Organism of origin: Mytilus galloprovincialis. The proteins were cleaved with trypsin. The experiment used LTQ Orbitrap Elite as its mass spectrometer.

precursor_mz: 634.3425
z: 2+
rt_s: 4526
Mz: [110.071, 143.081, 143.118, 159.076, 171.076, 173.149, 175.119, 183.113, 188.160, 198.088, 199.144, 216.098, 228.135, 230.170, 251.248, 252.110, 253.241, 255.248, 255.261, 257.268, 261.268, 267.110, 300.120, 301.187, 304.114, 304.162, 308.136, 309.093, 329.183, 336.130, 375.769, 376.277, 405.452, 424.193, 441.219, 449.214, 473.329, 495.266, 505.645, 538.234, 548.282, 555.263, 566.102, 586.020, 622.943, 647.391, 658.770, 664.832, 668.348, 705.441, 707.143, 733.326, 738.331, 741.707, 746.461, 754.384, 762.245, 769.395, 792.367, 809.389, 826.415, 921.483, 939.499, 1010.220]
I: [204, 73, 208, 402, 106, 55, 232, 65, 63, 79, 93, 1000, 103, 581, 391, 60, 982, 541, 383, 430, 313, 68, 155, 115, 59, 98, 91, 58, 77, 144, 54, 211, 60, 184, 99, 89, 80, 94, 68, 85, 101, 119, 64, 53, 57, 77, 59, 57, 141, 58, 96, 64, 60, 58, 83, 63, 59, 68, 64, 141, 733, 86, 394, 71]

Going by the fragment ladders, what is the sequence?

Precursor: m/z 634.3425; charge: 2+; neutral mass: 1266.670 Da.

The y series goes from the C-terminus, and its starting value is water plus a proton (19.018):
y1 175.119: +156.101 = R
y2 304.162: +129.043 = E
y3 441.219: +137.057 = H
y4 555.263: +114.044 = N
y5 668.348: +113.085 = L/I
y6 769.395: +101.047 = T
y7 826.415: +57.020 = G
y8 939.499: +113.084 = L/I
MH+ - last y ion: 328.18 = an unassigned stretch

b series (read from the N-terminus; start 1.007, a proton):
b2 159.076: +158.069 = possibly A + S, or G + T (order not shown)
b3 216.098: +57.022 = G
b4 329.183: +113.085 = L/I

Combined: [158.069]GLLGTLNHER. These steps give only the mass of each gap. L = Leu or Ile.

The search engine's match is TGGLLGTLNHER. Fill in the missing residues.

Gap 158.069 -> TG (158.069)
Peptide mass: 1266.668 Da (calculated).

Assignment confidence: 99%
Assigned peaks: 110.071 = immonium H; 159.076 = b2; 175.119 = y1; 198.088 = b3-H2O; 216.098 = b3; 228.135 = internal GGL; 301.187 = a4; 304.162 = y2; 329.183 = b4; 424.193 = y3-NH3; 441.219 = y3; 538.234 = y4-NH3; 555.263 = y4; 668.348 = y5; 769.395 = y6; 809.389 = y7-NH3; 826.415 = y7; 921.483 = y8-H2O; 939.499 = y8